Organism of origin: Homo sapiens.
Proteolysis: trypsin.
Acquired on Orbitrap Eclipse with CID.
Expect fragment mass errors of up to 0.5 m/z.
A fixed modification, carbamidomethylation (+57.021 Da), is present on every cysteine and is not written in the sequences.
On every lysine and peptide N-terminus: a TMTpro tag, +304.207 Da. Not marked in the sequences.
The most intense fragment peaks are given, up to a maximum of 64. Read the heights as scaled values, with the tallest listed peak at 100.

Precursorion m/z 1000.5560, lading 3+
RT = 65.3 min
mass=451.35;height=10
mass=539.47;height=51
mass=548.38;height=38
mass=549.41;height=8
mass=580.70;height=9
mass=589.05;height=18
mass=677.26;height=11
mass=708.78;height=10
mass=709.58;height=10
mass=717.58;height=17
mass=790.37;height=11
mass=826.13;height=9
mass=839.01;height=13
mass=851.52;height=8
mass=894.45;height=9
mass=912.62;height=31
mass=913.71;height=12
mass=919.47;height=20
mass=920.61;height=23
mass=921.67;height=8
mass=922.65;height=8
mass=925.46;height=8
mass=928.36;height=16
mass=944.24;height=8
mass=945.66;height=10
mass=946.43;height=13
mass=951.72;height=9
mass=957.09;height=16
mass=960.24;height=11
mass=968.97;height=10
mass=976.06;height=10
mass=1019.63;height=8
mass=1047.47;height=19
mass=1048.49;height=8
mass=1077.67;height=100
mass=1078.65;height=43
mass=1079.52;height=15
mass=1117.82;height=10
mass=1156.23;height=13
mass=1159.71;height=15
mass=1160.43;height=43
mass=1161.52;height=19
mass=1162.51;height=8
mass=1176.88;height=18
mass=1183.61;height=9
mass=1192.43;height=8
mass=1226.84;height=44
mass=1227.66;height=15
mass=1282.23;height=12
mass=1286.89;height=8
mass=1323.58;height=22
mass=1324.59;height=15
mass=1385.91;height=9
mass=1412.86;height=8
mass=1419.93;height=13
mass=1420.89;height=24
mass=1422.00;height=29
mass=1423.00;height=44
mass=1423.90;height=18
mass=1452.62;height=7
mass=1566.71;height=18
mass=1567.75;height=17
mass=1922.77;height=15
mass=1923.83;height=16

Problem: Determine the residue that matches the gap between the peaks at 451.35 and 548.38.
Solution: Measured gap 97.03 versus residue mass 97.05: a match to proline (P).

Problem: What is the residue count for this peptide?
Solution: Residues: 17.

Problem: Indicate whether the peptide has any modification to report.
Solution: Modifications to report: none.

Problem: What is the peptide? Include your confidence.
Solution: NEELEQLYQDQEVPKPK
Match probability: 99%
Alternative assignments: none close

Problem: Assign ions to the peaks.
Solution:
m/z 1077.67: y4+
m/z 539.47: y4++
m/z 1226.84: y15++ or b15++
m/z 1078.65: y4+ isotope
m/z 1160.43: b7+
m/z 548.38: y2+
m/z 912.62: b12++
m/z 920.61: y10++
m/z 1323.58: b8+
m/z 919.47: b5+
m/z 1161.52: b7+ isotope
m/z 1047.47: b6+
m/z 1176.88: y5+
m/z 1566.71: b10+
m/z 589.05: y5++
m/z 717.58: y7++ or b9-H2O++
m/z 1567.75: b10+ isotope
m/z 1923.83: b13+ isotope
m/z 1922.77: b13+
m/z 1159.71: y5-NH3+
m/z 1324.59: b8+ isotope
m/z 839.01: y9++ or b11-H2O++
m/z 1282.23: y16-H2O++
m/z 790.37: b4+
m/z 677.26: b3+
m/z 451.35: y1+
m/z 1048.49: b6+ isotope
m/z 549.41: y2+ isotope
m/z 1019.63: a6+

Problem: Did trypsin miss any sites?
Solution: There are none.

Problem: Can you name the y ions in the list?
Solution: y1, y2, y4, y5 and y10.